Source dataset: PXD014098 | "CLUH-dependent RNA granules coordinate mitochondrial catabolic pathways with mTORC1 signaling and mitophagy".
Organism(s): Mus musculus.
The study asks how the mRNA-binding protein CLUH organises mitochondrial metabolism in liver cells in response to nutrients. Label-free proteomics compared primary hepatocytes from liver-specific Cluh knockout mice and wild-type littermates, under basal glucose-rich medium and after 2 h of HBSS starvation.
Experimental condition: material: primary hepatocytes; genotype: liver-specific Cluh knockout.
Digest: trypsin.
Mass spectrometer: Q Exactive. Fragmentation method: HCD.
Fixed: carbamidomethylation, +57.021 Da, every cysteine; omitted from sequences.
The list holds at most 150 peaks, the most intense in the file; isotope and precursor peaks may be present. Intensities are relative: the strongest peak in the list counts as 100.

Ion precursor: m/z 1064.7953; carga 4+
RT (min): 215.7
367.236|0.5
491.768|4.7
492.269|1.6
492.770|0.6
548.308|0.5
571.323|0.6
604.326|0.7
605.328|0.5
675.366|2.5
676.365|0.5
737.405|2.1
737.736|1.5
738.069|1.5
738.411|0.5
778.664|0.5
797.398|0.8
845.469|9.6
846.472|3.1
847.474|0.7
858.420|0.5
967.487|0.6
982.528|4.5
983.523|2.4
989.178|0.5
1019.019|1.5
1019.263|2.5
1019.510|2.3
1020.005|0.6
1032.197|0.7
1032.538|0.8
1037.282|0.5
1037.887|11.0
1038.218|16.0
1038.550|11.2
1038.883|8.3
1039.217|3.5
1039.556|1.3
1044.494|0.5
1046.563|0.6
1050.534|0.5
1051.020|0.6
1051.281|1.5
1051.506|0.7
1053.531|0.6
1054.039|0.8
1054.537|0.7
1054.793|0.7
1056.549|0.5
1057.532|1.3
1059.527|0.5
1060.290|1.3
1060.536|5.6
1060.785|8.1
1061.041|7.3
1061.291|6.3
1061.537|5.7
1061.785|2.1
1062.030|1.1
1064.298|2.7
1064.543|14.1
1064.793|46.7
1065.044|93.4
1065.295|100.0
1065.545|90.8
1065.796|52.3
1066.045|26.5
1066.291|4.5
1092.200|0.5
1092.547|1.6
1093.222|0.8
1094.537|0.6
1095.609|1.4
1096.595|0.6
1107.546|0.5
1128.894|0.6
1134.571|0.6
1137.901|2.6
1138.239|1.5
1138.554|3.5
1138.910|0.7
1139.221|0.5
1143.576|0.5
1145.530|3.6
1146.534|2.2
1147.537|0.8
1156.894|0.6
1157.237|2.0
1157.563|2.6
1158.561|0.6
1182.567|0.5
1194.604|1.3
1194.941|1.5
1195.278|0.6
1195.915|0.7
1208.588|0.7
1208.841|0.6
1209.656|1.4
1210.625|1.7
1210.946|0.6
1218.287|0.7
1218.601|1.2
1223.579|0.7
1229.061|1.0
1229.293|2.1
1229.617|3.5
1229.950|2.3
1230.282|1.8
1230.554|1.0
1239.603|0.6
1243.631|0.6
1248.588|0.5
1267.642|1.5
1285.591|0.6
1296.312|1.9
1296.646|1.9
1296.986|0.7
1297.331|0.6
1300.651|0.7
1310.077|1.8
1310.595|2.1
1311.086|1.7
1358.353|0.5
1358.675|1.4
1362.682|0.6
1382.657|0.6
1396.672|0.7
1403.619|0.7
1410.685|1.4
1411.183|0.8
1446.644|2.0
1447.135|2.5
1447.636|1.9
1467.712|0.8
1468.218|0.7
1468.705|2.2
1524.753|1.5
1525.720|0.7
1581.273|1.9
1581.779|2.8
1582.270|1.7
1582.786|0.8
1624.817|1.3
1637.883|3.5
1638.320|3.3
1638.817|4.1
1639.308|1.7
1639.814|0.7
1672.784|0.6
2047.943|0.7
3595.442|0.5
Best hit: LAWSLGWSEDGPERIYADRVLAGYNNLNLHGIAMNAIR
Probability: 90%
Modifications: none
Precursor mass error: +3.2 ppm
Share of listed intensity explained: 71%
Protein: Peroxisomal acyl-coenzyme A oxidase 2 (Acox2, Q9QXD1)
Protein positions: 90-127
Protein's organism: Mus musculus
Observed mass: 4255.152 Da
Order taken from the database: L1-L5, G6-D10, G11-D18, R19-A22, G23-N25, M34-R38
Annotated peaks: 604.326 y5 | 675.366 y6 | 845.469 y8 | 982.528 y9 | 491.768 y9^2 | 1095.609 y10 | 548.308 y10^2 | 1209.656 y11 | 737.405 y20^3 | 1037.887 y28^3 | 1229.293 y33^3 | 571.323 b5 | 1145.530 b10 | 1243.631 b22^2 | 1410.685 b25^2 | 1467.712 b26^2 | 1581.273 b28^2 | 1092.200 b29^3 | 1137.901 b30^3 | 1156.894 b31^3 | 1194.604 b32^3 | 1218.287 b33^3 | 1060.290 precursor-H2O^4 | 1060.536 precursor-NH3^4 | 1064.793 precursor^4 | 492.269 y9^2 iso1 | 492.770 y9^2 iso2 | 605.328 y5 iso1 | 676.365 y6 iso1 | 737.736 y20^3 iso1 | 738.069 y20^3 iso2 | 846.472 y8 iso1 | 847.474 y8 iso2 | 983.523 y9 iso1 | 1038.218 y28^3 iso1 | 1038.550 y28^3 iso2 | 1038.883 y28^3 iso3 | 1060.785 precursor-NH3^4 iso1 | 1061.041 precursor-NH3^4 iso2 | 1061.291 precursor-NH3^4 iso3 | 1065.044 precursor^4 iso1 | 1065.295 precursor^4 iso2 | 1065.545 precursor^4 iso3 | 1138.239 b30^3 iso1 | 1146.534 b10 iso1 | 1147.537 b10 iso2 | 1157.237 b31^3 iso1 | 1157.563 b31^3 iso2 | 1194.941 b32^3 iso1 | 1195.278 b32^3 iso2 | 1229.617 y33^3 iso1 | 1229.950 y33^3 iso2 | 1230.282 y33^3 iso3 | 1411.183 b25^2 iso1 | 1468.218 b26^2 iso1 | 1581.779 b28^2 iso1 | 1582.270 b28^2 iso2 | 1582.786 b28^2 iso3